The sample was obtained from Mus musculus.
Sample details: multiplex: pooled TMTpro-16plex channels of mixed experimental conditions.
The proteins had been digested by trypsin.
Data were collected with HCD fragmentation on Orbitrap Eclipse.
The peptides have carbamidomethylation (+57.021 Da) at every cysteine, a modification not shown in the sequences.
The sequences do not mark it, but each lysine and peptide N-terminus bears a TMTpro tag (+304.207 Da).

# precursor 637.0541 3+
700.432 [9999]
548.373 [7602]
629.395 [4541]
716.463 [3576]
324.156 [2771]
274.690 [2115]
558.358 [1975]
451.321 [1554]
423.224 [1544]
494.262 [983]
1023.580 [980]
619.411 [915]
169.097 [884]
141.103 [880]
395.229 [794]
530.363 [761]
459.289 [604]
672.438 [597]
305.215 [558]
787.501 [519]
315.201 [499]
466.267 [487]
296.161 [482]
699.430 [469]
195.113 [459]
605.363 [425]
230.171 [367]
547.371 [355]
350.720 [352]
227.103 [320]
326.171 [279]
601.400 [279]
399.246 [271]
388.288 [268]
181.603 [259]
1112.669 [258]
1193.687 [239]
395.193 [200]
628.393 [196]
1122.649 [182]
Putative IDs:
1. PGVAAPPEVAPAPK, probability 99%
Monoisotopic mass: 1908.1330 Da
Error: +3.9 ppm
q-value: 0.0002
From protein: Protein PRRC2C (Prrc2c, Q3TLH4)
Residues: 108-121
Taxon: Mus musculus
Observed mass: 1908.140 Da
Ions assigned: 451.321 = y1, 548.373 = y2, 274.690 = y2^2+, 619.411 = y3, 716.463 = y4, 787.501 = y5, 1112.669 = y8, 605.363 = y9^2+, 459.289 = b2, 558.358 = b3, 629.395 = b4, 700.432 = b5, 1023.580 = b8, 1122.649 = b9, 1193.687 = b10, 601.400 = y3-H2O, 530.363 = a3, 672.438 = a5, 141.103 = internal AP-CO, 169.097 = internal AP, 195.113 = internal PP, 227.103 = internal PE, 324.156 = internal PPE, 326.171 = internal PEV, 395.193 = internal APPE, 423.224 = internal PPEV, 494.262 = internal PPEVA, 305.215 = intact tag